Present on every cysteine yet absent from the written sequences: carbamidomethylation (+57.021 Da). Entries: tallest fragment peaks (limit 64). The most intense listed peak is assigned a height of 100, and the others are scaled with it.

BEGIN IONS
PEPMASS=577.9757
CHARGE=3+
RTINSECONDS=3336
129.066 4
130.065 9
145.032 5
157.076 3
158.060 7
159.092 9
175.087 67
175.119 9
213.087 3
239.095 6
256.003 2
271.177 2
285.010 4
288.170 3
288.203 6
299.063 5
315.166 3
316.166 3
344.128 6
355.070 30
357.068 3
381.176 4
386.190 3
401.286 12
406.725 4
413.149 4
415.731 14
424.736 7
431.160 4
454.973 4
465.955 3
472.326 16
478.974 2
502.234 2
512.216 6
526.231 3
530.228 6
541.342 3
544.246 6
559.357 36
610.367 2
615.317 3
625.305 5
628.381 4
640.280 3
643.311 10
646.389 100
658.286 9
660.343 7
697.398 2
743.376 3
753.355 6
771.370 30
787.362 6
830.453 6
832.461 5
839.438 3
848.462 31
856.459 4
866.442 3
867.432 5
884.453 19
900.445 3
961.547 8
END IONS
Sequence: IPDMSVQLW[Oxidation]SSALLR (prob. 0.99)
Chemical formula: C77H126N20O23S
Theoretical neutral mass: 1730.9025 Da
Error: +1.6 ppm
Source protein: MAU2 chromatid cohesion factor homolog (MAU2, Q9Y6X3)
Measured neutral mass: 1730.905 Da
Order taken from the database: I1-S5
Assigned peaks:
- y6, 646.389
- y5, 559.357
- y7, 848.462
- b7, 771.370
- b8, 884.453
- y4, 472.326
- y7-H2O(2+), 415.731
- y3, 401.286
- b6, 643.311
- immonium W, 159.092
- internal PDMSVQ, 658.286
- y1, 175.119
- y8, 961.547
- y7(2+), 424.736
- b7-H2O, 753.355
- y7-H2O, 830.453
- internal PDMSV, 530.228
- y2, 288.203
- b5, 544.246
- internal PDM, 344.128
- b6-H2O, 625.305
- b8-NH3, 867.432
- internal PDMS, 431.160
- y6-H2O, 628.381
- a8, 856.459
- internal PD, 213.087
- a7, 743.376
- internal LW[Oxidation], 316.166
- b5-H2O, 526.231
- a6, 615.317
- internal SVQ, 315.166
- internal LW[Oxidation]-CO, 288.170
- b8-H2O, 866.442
- y5-H2O, 541.342
- y2-NH3, 271.177

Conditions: The biological material was derived from Homo sapiens. Digestion protease: trypsin. The data were collected using HCD fragmentation.